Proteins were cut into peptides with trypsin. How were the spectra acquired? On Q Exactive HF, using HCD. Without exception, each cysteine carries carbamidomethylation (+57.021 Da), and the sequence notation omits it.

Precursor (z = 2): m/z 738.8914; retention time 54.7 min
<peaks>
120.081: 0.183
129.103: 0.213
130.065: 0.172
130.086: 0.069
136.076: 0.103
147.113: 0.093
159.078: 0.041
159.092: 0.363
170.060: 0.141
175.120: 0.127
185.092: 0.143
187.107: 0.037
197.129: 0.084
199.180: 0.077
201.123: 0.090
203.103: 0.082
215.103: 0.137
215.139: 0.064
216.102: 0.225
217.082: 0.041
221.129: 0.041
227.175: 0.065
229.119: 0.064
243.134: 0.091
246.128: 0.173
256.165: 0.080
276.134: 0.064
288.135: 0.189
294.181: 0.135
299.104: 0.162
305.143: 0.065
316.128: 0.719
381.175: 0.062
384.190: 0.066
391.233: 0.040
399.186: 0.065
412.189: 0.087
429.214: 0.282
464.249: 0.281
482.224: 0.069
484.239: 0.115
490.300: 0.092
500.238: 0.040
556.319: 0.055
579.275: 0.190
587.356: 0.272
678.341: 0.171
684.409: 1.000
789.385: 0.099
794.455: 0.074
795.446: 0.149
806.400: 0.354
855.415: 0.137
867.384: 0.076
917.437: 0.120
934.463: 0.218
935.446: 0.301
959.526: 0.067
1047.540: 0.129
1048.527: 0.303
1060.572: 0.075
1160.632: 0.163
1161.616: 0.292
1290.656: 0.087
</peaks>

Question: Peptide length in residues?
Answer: Residue count: 13.

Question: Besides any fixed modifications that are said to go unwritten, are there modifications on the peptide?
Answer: None.

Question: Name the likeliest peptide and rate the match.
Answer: VDTTTFQPPPVFK
Reliability: 0.99
Runners-up: nothing close

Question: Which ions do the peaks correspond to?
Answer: y6 (684.409), y10 (1161.616), y5 (587.356), y1-H2O (129.103), immonium F (120.081), y7-NH3 (795.446), b2 (215.103), y2 (294.181), y1 (147.113), y4 (490.300), y9 (1060.572), y1-NH3 (130.086), y8 (959.526), b4-H2O (399.186), b5-H2O (500.238), PPPV internal (391.233), a2 (187.107)